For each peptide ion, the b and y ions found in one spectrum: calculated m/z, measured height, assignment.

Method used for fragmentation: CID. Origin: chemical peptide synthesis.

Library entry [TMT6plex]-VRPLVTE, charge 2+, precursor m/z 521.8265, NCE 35
148.060(3) "y1+"
249.108(47) "y2+"
329.239(9) "b1+"
348.177(25) "y3+"
357.711(11) "y6++"
397.776(51) "b5++"
448.300(100) "b6++"
461.261(3) "y4+"
485.340(61) "b2+"
558.313(14) "y5+"
582.393(2) "b3+"
695.477(16) "b4+"
714.414(13) "y6+"
794.545(37) "b5+"
895.593(7) "b6+"

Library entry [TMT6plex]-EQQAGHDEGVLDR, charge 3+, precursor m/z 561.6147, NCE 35
175.119(22) "y1+"
290.146(6) "y2+"
344.685(2) "y6++"
359.213(8) "b1+"
403.230(12) "y3+"
440.727(27) "b6++"
470.728(31) "y8++"
487.271(14) "b2+"
498.241(99) "b7++"
499.239(30) "y9++"
502.298(8) "y4+"
534.757(7) "y10++"
562.762(2) "b8++"
591.273(28) "b9++"
598.786(1) "y11++"
615.330(33) "b3+"
640.807(36) "b10++"
662.816(2) "y12++"
686.367(39) "b4+"
688.362(58) "y6+"
697.349(12) "b11++"
743.389(85) "b5+"
754.863(100) "b12++"
803.389(81) "y7+"
880.447(4) "b6+"
940.448(8) "y8+"
995.474(2) "b7+"
997.470(12) "y9+"
1068.507(3) "y10+"

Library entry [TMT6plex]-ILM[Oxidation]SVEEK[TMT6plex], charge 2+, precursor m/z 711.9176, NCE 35
343.254(71) "b1+"
376.276(65) "y1+"
456.338(63) "b2+"
505.318(65) "y2+"
540.794(4) "y7++"
603.374(30) "b3+"
634.361(100) "y3+"
690.406(19) "b4+"
733.429(23) "y4+"
789.474(17) "b5+"
820.461(60) "y5+"
918.517(41) "b6+"
967.497(28) "y6+"
1047.559(37) "b7+"
1080.581(53) "y7+"

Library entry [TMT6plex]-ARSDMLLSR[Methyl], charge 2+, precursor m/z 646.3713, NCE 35
189.135(13) "y1+"
276.167(2) "y2+"
301.207(4) "b1+"
317.191(3) "y5++"
330.187(8) "b4++"
374.705(1) "y6++"
389.251(1) "y3+"
395.708(2) "b5++"
418.221(2) "y7++"
452.250(8) "b6++"
457.308(11) "b2+"
496.271(6) "y8++"
502.335(5) "y4+"
508.792(28) "b7++"
544.340(5) "b3+"
552.308(17) "b8++"
633.375(100) "y5+"
659.367(75) "b4+"
748.402(6) "y6+"
790.408(3) "b5+"
835.434(14) "y7+"
903.492(7) "b6+"
991.535(5) "y8+"
1016.576(11) "b7+"
1103.608(70) "b8+"

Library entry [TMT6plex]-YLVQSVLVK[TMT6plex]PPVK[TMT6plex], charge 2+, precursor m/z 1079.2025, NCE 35
376.276(14) "y1+"
393.234(5) "b1+"
475.344(5) "y2+"
506.318(9) "b2+"
572.397(11) "y3+"
605.386(9) "b3+"
669.450(100) "y4+"
712.984(1) "y9++"
733.445(19) "b4+"
744.981(10) "b9++"
777.013(1) "y10++"
793.508(11) "b10++"
820.477(16) "b5+"
826.547(3) "y11++"
842.034(3) "b11++"
883.089(11) "y12++"
891.568(6) "b12++"
919.545(15) "b6+"
1026.708(53) "y5+"
1032.629(39) "b7+"
1125.776(13) "y6+"
1131.698(22) "b8+"
1238.860(27) "y7+"
1337.928(8) "y8+"
1424.960(9) "y9+"
1488.955(72) "b9+"
1553.019(6) "y10+"
1652.088(8) "y11+"
1782.129(4) "b12+"

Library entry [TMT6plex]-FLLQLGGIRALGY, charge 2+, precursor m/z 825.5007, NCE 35
377.239(80) "b1+"
423.224(4) "y4+"
490.323(91) "b2+"
524.301(1) "y10++"
579.325(20) "y5+"
580.843(4) "y11++"
603.407(73) "b3+"
614.392(99) "b9++"
637.385(5) "y12++"
649.911(59) "b10++"
692.409(44) "y6+"
731.465(100) "b4+"
734.964(11) "b12++"
749.430(20) "y7+"
806.452(72) "y8+"
844.549(41) "b5+"
901.571(21) "b6+"
919.536(49) "y9+"
958.592(32) "b7+"
1047.595(44) "y10+"
1071.676(17) "b8+"
1160.679(45) "y11+"
1227.777(3) "b9+"
1273.763(25) "y12+"

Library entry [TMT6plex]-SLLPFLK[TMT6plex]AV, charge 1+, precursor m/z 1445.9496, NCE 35
430.286(6) "b2+"
543.370(20) "b3+"
546.381(7) "y3+"
640.423(2) "b4+"
659.465(6) "y4+"
787.492(15) "b5+"
806.534(1) "y5+"
900.576(22) "b6+"
903.586(99) "y6+"
1016.671(19) "y7+"
1129.755(14) "y8+"
1257.833(100) "b7+"
1328.871(68) "b8+"

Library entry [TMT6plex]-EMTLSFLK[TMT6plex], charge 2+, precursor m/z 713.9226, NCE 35
359.213(80) "b1+"
376.276(68) "y1+"
489.360(64) "y2+"
490.253(51) "b2+"
591.301(69) "b3+"
636.428(64) "y3+"
704.385(58) "b4+"
723.460(100) "y4+"
791.417(41) "b5+"
836.544(54) "y5+"
937.592(66) "y6+"
938.485(52) "b6+"
1051.570(54) "b7+"
1068.632(71) "y7+"